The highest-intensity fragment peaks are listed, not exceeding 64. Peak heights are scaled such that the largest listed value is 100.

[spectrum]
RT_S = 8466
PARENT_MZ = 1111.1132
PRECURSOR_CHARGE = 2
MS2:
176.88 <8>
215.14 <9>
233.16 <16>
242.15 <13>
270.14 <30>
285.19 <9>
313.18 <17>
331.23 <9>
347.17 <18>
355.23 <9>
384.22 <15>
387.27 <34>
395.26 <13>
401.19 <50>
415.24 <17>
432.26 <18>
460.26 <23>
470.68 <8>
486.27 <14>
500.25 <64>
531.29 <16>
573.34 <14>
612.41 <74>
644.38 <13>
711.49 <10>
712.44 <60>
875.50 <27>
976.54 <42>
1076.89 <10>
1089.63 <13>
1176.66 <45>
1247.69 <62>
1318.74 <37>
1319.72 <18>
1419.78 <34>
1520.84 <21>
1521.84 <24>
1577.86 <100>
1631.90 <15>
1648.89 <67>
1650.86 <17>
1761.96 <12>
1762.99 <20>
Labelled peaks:
387.27  y3 +LVR
712.44  y6 +PLD
875.50  y7 +Y
976.54  y8 +T
1089.63  y9 +L
1176.66  y10 +S
1247.69  y11 +A
1318.74  y12 +A
1419.78  y13 +T
1520.84  y14 +T
1577.86  y15 +G
1648.89  y16 +A
1761.96  y17 +L
460.26  b5
573.34  b6 +L
644.38  b7 +A
233.16  a2
432.26  a5
215.14  int(LT)
242.15  int(GAL)
313.18  int(AGAL)
347.17  int(FAGA)
1521.84  y14 isotope
Proposed sequence: LFAGALAGTTAASLTYPLDLVR
ID confidence: near certain, 99%
Modifications: none
Elemental formula: C102H165N25O30
Calculated mass: 2220.2154 Da
Matched intensity: 63%
Backbone bonds with an ion: 13 of 21
Source protein: Mitochondrial coenzyme A transporter SLC25A42 (SLC25A42, Q86VD7)
Location: 135-156
Species: Homo sapiens
Neutral mass: 2220.212 Da
Order not fixed by the main ion series: L1-A5, P17-D19, L20-R22

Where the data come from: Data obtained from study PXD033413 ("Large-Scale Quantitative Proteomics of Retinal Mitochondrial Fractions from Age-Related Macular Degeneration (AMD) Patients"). Taxon: Homo sapiens. The sample: material: retinal pigment epithelium, organelle-enriched fraction; clinical group: early AMD (Minnesota Grading System stage 2). Enzymatic digestion was performed using trypsin. The instrument in this experiment was Orbitrap Fusion Lumos.